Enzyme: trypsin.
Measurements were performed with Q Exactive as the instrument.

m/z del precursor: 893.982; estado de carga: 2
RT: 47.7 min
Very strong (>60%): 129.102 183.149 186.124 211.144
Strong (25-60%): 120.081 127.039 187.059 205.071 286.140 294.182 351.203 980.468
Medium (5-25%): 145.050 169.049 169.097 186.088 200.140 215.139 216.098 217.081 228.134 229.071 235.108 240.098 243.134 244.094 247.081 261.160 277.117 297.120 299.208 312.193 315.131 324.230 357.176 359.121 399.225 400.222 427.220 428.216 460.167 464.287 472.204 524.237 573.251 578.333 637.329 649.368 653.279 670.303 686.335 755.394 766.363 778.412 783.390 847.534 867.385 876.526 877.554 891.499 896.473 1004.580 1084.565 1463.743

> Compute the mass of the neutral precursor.
1785.949 Da = 2 × (m/z − 1.00728).

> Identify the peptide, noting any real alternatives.
LPITDNELIEANLGKF
Estimated confidence: firm, 99%

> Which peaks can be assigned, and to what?
120.081 Imm-F, 183.149 a2, 211.144 b2, 294.182 y2, 297.120 EAN-H2O internal, 299.208 LGK internal, 312.193 PIT internal, 315.131 EAN internal, 324.230 b3, 351.203 y3, 357.176 NEL internal, 359.121 DNE internal, 427.220 PITD internal, 428.216 IEAN internal, 460.167 TDNE internal, 464.287 y4, 472.204 DNEL internal, 578.333 y5, 649.368 y6, 670.303 PITDNE internal, 755.394 a7, 766.363 b7-NH3, 778.412 y7, 783.390 b7, 891.499 y8, 896.473 b8, 1004.580 y9, 1463.743 y13

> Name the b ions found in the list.
b2, b3, b7 and b8.

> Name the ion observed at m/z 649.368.
m/z 649.368 corresponds to y6, i.e. the last 6 residues (ANLGKF), charge 1+.

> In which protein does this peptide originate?
60S ribosomal protein (AA0117_g6745, A0A177D905, Alternaria alternata), residues 167 to 182.